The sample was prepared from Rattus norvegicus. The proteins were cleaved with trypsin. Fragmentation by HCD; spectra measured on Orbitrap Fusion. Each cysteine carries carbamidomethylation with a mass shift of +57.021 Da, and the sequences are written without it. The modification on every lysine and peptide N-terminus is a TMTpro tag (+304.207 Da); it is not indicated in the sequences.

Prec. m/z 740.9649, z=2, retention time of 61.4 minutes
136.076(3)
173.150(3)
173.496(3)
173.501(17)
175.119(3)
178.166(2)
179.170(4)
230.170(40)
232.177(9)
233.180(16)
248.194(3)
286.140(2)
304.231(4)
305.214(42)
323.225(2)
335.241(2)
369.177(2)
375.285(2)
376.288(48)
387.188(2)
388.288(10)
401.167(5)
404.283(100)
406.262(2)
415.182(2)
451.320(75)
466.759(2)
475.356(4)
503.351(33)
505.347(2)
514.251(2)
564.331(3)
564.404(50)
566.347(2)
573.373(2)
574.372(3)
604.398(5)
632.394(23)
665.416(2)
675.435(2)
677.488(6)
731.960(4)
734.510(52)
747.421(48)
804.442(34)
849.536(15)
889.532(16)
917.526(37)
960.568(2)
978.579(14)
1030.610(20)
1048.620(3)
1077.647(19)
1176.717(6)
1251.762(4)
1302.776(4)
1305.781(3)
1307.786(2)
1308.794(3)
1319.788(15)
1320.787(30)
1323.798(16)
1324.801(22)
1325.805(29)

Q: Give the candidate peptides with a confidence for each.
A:
1) VVEDGILK [99%]

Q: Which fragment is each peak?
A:
y1+ +K 451.32
y2+ +L 564.40
y3+ +I 677.49
y4+ +G 734.51
y5+ +D 849.54
y6+ +E 978.58
y7+ +V 1077.65
b1+ +V 404.28
b2+ +V 503.35
b3+ +E 632.39
b4+ +D 747.42
b5+ +G 804.44
b6+ +I 917.53
b7+ +L 1030.61
y6-H2O+ 960.57
a1+ 376.29
a2+ 475.36
a3+ 604.40
a6+ 889.53
precursor-H2O++ 731.96
internal-DGI 286.14
internal-VEDG 401.17
internal-EDGI 415.18
whole tag 305.21